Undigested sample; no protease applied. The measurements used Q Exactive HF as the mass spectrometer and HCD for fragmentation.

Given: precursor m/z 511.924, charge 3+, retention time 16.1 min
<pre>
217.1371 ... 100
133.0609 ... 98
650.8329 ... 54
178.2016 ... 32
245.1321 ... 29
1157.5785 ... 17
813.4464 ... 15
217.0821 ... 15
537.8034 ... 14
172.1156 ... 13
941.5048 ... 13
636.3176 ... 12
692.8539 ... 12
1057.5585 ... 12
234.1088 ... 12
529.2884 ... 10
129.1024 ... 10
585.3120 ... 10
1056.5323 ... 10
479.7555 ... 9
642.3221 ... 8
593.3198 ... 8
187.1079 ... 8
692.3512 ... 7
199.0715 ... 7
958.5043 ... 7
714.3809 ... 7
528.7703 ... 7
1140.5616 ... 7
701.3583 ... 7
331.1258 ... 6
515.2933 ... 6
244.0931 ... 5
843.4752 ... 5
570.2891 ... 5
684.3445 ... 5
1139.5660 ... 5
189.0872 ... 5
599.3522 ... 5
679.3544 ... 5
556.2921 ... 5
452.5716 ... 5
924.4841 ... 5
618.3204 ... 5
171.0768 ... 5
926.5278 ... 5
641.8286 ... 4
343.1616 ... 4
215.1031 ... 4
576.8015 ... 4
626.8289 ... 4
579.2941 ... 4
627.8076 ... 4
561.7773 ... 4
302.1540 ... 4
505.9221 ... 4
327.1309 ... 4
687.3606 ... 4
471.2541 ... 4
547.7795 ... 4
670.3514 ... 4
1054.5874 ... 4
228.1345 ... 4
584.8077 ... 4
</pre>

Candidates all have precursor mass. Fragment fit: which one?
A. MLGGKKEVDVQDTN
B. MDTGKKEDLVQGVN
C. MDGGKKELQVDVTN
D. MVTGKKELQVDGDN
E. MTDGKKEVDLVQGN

A fits best.

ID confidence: firm, 99%
Fragment annotation:
133.0609 y1
187.1079 internal VD-CO
215.1031 internal VD
217.0821 y2-NH3
217.1371 a2
228.1345 internal VQ
234.1088 y2
244.0931 internal QD
245.1321 b2
302.1540 b3
331.1258 y3-H2O
343.1616 internal DVQ
479.7555 b9²⁺
505.9221 precursor-H2O³⁺
529.2884 b10²⁺
579.2941 y10-H2O²⁺
584.8077 b11-NH3²⁺
593.3198 b11²⁺
636.3176 y12-H2O²⁺
641.8286 b12-H2O²⁺
642.3221 b12-NH3²⁺
650.8329 b12²⁺
692.3512 b13-H2O²⁺
692.8539 b13-H2O²⁺ iso1
701.3583 b13²⁺
843.4752 b8
958.5043 b9
1157.5785 y10-H2O